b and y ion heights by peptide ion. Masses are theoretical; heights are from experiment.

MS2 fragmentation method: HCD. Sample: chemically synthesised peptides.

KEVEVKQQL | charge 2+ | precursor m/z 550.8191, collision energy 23
132.1019 [3] = y(1)+
258.1448 [22] = b(2)+
260.1605 [34] = y(2)+
357.2133 [41] = b(3)+
388.2191 [19] = y(3)+
421.2425 [4] = b(7)++
485.2718 [100] = b(8)++
486.2558 [38] = b(4)+
486.7717 [3] = y(8)++
516.3140 [51] = y(4)+
585.3243 [78] = b(5)+
615.3824 [40] = y(5)+
713.4192 [27] = b(6)+
744.4250 [32] = y(6)+
841.4778 [26] = b(7)+
843.4935 [64] = y(7)+
972.5360 [68] = y(8)+

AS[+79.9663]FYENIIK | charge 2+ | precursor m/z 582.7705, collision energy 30
147.1128 [29] = y(1)+
239.0428 [6] = b(2)+
260.1969 [20] = y(2)+
373.2809 [4] = y(3)+
390.2185 [12] = y(6)++
463.7527 [3] = y(7)++
487.3239 [21] = y(4)+
616.3665 [55] = y(5)+
779.4298 [100] = y(6)+
926.4982 [16] = y(7)+

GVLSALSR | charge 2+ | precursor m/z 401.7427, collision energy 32
157.0972 [22] = b(2)+
175.1190 [9] = y(1)+
262.1510 [7] = y(2)+
270.1812 [5] = b(3)+
357.2133 [2] = b(4)+
375.2350 [19] = y(3)+
446.2722 [40] = y(4)+
533.3042 [100] = y(5)+
628.3665 [9] = b(7)+
646.3882 [62] = y(6)+

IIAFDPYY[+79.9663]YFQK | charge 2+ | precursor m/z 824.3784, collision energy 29
147.1128 [2] = y(1)+
227.1754 [49] = b(2)+
275.1714 [2] = y(2)+
298.2125 [33] = b(3)+
422.2398 [5] = y(3)+
445.2809 [2] = b(4)+
496.2017 [1] = y(6)++
544.7281 [37] = y(7)++
560.3079 [7] = b(5)+
585.3031 [11] = y(4)+
602.2416 [8] = y(8)++
675.7758 [1] = y(9)++
711.2943 [1] = y(10)++
828.3328 [8] = y(5)+
991.3961 [7] = y(6)+
1063.4536 [1] = b(8)+
1088.4489 [100] = y(7)+
1203.4758 [36] = y(8)+
1350.5442 [20] = y(9)+
1421.5813 [36] = y(10)+
1534.6654 [1] = y(11)+

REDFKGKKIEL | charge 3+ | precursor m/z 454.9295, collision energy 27
132.1019 [11] = y(1)+
261.1445 [2] = y(2)+
286.1510 [2] = b(2)+
338.6743 [2] = b(5)++
344.2236 [8] = y(6)++
401.1779 [100] = b(3)+
408.2711 [7] = y(7)++
431.2325 [5] = b(7)++
481.8053 [86] = y(8)++
495.2800 [5] = b(8)++
502.3235 [4] = y(4)+
548.2463 [18] = b(4)+
551.8220 [13] = b(9)++
616.3433 [24] = b(10)++
676.3413 [6] = b(5)+
687.4399 [28] = y(6)+
815.5349 [2] = y(7)+

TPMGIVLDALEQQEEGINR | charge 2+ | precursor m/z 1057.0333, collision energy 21
175.1190 [28] = y(1)+
289.1619 [90] = y(2)+
387.1697 [17] = b(4)+
402.2459 [10] = y(3)+
459.2674 [74] = y(4)+
500.2537 [65] = b(5)+
588.3100 [38] = y(5)+
599.3221 [54] = b(6)+
712.4062 [62] = b(7)+
717.3526 [37] = y(6)+
827.4332 [68] = b(8)+
845.4112 [51] = y(7)+
892.4629 [8] = y(16)++
898.4703 [37] = b(9)+
957.9831 [17] = y(17)++
973.4697 [66] = y(8)+
1011.5543 [53] = b(10)+
1102.5123 [100] = y(9)+
1140.5969 [44] = b(11)+
1215.5964 [48] = y(10)+
1268.6555 [19] = b(12)+
1286.6335 [63] = y(11)+
1396.7141 [28] = b(13)+
1401.6605 [65] = y(12)+
1514.7445 [70] = y(13)+
1525.7567 [19] = b(14)+
1613.8130 [47] = y(14)+
1654.7993 [26] = b(15)+
1824.9048 [23] = b(17)+
1938.9478 [15] = b(18)+

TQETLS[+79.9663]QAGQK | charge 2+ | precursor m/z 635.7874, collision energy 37
147.1128 [29] = y(1)+
230.1135 [100] = b(2)+
332.1928 [32] = y(3)+
359.1561 [14] = b(3)+
403.2299 [29] = y(4)+
531.2885 [11] = y(5)+

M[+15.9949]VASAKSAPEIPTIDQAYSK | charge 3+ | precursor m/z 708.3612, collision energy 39
147.1128 [40] = y(1)+
199.1077 [100] = y(3)++
234.1448 [68] = y(2)+
247.1111 [96] = b(2)+
318.1482 [85] = b(3)+
397.2082 [66] = y(3)+
405.1802 [21] = b(4)+
430.2207 [4] = b(9)++
463.2349 [4] = y(8)++
468.2453 [45] = y(4)+
476.2173 [17] = b(5)+
494.7420 [4] = b(10)++
511.7613 [23] = y(9)++
596.3038 [53] = y(5)+
604.3123 [11] = b(6)+
691.3444 [17] = b(7)+
711.3308 [72] = y(6)+
762.3815 [32] = b(8)+
764.3898 [4] = b(15)++
824.4149 [55] = y(7)+
925.4625 [68] = y(8)+
988.4768 [32] = b(10)+
1022.5153 [89] = y(9)+
1101.5609 [4] = b(11)+
1135.5994 [4] = y(10)+
1361.6947 [6] = y(12)+

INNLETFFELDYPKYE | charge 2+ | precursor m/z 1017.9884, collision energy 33
228.1343 [56] = b(2)+
311.1237 [11] = y(2)+
342.1772 [65] = b(3)+
439.2187 [17] = y(3)+
455.2613 [7] = b(4)+
536.2715 [100] = y(4)+
584.3038 [3] = b(5)+
699.3348 [34] = y(5)+
814.3618 [9] = y(6)+
927.4458 [14] = y(7)+
1056.4884 [14] = y(8)+
1203.5569 [18] = y(9)+
1350.6252 [10] = y(10)+
1451.6730 [13] = y(11)+
1580.7156 [14] = y(12)+

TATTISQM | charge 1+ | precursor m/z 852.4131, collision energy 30
173.0921 [95] = b(2)+
274.1397 [45] = b(3)+
278.1169 [50] = y(2)+
365.1489 [73] = y(3)+
375.1874 [100] = b(4)+
478.2330 [18] = y(4)+
488.2715 [36] = b(5)+
575.3035 [23] = b(6)+